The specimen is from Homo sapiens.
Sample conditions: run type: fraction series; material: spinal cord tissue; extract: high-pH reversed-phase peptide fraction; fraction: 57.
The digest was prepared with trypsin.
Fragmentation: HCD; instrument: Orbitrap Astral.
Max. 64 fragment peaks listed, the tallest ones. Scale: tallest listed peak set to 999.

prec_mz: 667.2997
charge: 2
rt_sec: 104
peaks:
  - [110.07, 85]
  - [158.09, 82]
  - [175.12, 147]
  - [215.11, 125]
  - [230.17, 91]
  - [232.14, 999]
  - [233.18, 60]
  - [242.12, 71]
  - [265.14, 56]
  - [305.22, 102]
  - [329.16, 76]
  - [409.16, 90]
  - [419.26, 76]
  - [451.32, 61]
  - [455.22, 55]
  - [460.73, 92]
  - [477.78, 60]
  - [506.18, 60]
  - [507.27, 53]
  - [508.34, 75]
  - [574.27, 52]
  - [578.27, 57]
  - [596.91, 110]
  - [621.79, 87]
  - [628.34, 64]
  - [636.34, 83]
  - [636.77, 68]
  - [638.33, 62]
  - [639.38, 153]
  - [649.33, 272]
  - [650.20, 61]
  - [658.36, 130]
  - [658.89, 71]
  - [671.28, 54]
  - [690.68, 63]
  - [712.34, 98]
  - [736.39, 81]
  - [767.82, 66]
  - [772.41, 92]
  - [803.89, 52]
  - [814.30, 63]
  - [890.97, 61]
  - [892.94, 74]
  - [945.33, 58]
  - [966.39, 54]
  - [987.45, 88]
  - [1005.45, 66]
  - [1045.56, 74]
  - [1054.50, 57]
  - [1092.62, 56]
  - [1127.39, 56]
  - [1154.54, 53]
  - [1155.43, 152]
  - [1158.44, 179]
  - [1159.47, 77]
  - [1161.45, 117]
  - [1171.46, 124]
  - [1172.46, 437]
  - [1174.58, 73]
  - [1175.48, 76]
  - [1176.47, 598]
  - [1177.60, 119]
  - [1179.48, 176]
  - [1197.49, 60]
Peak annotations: 175.12 = y1 +R; 232.14 = y2 +G; 814.30 = y6; 419.26 = b1 +[TMTpro]-N; 987.45 = b5; 1159.47 = b7 +DG; 158.09 = y1-NH3; 215.11 = y2-NH3; 329.16 = y3-H2O; 650.20 = y5-NH3; 639.38 = a3
Likeliest peptide: [TMTpro]-NTFC[Carbamidomethyl]C[Carbamidomethyl]DGR
Confidence in the match: 98%
Theoretical neutral mass: 1332.5875 Da
Bond coverage: 5 of 7
Source protein: Palmitoyltransferase ZDHHC9 (ZDHHC9, Q9Y397)
Location: 21-28
Protein's organism: Homo sapiens
Neutral mass: 1332.585 Da
Residues whose order the peaks leave open: F3-C5